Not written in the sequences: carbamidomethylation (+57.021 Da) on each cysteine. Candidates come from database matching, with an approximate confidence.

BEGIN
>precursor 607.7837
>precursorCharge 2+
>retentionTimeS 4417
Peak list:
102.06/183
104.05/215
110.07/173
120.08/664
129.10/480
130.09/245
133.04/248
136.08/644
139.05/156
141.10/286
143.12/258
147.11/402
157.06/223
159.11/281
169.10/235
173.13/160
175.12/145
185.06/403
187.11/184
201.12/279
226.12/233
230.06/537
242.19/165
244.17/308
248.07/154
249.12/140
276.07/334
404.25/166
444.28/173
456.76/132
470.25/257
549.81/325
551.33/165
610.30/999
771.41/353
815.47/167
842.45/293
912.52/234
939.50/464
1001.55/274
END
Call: CDPAGYFTGVK
Probability: 99%
Chemical formula: C54H79N13O17S | Backbone bonds with an ion: 6 of 10 | Protein match: Proteasome subunit alpha type (SCL1, A0A1D8PJ20) | Protein's organism: Candida albicans | Observed mass: 1213.553 Da | Residues the ladder does not order: C1-D2, G5-Y6, T8-V10
Annotated peaks:
120.08,imm F
136.08,imm Y
129.10,y1-H2O
939.50,y9
147.11,y1
771.41,y7
276.07,b2
842.45,y8
470.25,y9^2+
133.04,a1
130.09,y1-NH3
226.12,internal PAG
404.25,y4
551.33,y5
248.07,a2

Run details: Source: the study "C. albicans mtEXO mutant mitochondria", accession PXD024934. Sample source (organism): Candida albicans. Sample details: material: isolated mitochondria; extract: FASP trypsin digest. Digestion protease: trypsin. Spectra were acquired by HCD fragmentation; the instrument was LTQ Orbitrap Elite.